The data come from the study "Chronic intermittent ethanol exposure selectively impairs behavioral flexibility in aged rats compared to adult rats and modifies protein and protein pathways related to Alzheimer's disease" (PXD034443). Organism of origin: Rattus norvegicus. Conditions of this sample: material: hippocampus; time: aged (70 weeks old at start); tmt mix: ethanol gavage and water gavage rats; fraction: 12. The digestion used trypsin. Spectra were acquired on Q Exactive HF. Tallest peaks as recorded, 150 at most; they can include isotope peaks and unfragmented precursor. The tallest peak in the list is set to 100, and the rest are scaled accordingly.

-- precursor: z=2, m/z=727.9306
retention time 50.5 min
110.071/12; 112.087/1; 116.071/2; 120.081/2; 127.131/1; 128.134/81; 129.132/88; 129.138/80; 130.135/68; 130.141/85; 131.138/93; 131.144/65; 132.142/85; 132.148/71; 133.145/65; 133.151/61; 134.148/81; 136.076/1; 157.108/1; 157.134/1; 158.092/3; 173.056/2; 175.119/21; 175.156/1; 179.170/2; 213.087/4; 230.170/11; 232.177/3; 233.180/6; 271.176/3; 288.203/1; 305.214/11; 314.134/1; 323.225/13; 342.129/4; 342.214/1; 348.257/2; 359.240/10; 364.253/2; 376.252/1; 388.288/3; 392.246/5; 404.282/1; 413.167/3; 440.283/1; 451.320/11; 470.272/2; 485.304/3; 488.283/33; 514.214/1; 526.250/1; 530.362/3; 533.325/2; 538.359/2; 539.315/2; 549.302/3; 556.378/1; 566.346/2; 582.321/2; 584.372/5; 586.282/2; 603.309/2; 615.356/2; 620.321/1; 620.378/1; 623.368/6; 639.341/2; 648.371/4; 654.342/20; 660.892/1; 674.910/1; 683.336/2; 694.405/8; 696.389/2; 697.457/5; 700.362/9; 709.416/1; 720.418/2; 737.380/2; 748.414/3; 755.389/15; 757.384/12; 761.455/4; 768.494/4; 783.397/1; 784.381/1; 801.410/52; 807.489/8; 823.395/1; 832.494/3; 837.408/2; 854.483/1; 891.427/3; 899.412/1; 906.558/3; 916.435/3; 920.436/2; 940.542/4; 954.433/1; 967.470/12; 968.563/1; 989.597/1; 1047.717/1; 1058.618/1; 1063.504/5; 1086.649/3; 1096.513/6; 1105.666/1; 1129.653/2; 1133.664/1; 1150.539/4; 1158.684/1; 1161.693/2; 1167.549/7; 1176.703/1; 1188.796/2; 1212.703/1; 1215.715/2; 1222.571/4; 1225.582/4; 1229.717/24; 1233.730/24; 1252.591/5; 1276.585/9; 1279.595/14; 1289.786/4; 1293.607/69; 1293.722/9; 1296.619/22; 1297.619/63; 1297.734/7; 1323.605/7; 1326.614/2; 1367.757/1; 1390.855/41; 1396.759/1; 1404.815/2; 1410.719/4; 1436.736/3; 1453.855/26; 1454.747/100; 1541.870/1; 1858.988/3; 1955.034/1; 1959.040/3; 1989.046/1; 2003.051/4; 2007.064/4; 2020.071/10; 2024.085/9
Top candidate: (tmtpro)-PM(ox)VLAGDK(tmtpro)
Certainty: 80%
Neutral mass: 1453.847 Da
Peaks accounted for:
451.32	y1
566.35	y2
623.37	y3
694.41	y4
807.49	y5
906.56	y6
549.30	b2
648.37	b3
761.46	b4
832.49	b5
989.60	y7-CH4SO
485.30	b2-CH4SO
584.37	b3-CH4SO
697.46	b4-CH4SO
768.49	b5-CH4SO
940.54	b7-CH4SO
620.38	a3
305.21	intact tag
127.13	reporter ion
128.13	reporter ion
129.13	reporter ion
129.14	reporter ion
130.14	reporter ion
130.14	reporter ion
131.14	reporter ion
131.14	reporter ion
132.14	reporter ion
132.15	reporter ion
133.15	reporter ion
133.15	reporter ion
134.15	reporter ion